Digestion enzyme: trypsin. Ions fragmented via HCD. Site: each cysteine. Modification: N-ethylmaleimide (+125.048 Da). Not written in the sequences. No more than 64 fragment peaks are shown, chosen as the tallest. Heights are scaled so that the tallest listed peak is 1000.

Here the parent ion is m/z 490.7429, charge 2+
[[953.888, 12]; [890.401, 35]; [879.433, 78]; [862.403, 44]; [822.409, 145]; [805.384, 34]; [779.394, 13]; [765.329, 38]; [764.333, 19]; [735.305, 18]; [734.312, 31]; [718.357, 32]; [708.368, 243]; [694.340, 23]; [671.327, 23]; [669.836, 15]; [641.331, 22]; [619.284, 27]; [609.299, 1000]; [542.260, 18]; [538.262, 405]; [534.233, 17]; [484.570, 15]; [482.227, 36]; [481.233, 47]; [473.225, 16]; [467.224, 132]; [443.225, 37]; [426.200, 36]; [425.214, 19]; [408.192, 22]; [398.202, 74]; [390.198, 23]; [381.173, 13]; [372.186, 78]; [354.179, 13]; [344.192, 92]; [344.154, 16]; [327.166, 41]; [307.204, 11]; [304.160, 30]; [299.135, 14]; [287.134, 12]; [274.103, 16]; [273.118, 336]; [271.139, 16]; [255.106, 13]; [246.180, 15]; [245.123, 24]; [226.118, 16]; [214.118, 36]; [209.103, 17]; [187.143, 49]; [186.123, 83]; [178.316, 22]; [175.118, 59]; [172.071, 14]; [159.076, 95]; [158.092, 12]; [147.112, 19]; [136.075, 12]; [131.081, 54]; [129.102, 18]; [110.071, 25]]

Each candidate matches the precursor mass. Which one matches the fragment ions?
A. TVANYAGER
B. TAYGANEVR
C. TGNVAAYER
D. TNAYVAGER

TGNVAAYER, choice C.

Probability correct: 99%
Marked peaks: 175.118 y1, 304.160 y2, 467.224 y3, 538.262 y4, 609.299 y5, 708.368 y6, 822.409 y7, 879.433 y8, 159.076 b2, 273.118 b3, 372.186 b4, 443.225 b5, 158.092 y1-NH3, 287.134 y2-NH3, 805.384 y7-NH3, 862.403 y8-NH3, 255.106 b3-H2O, 354.179 b4-H2O, 425.214 b5-H2O, 426.200 b5-NH3, 131.081 a2, 245.123 a3, 344.192 a4, 482.227 precursor-NH3^2+, 172.071 internal-GN, 186.123 internal-NV-CO, 214.118 internal-NV, 271.139 internal-GNV, 136.075 Imm-Y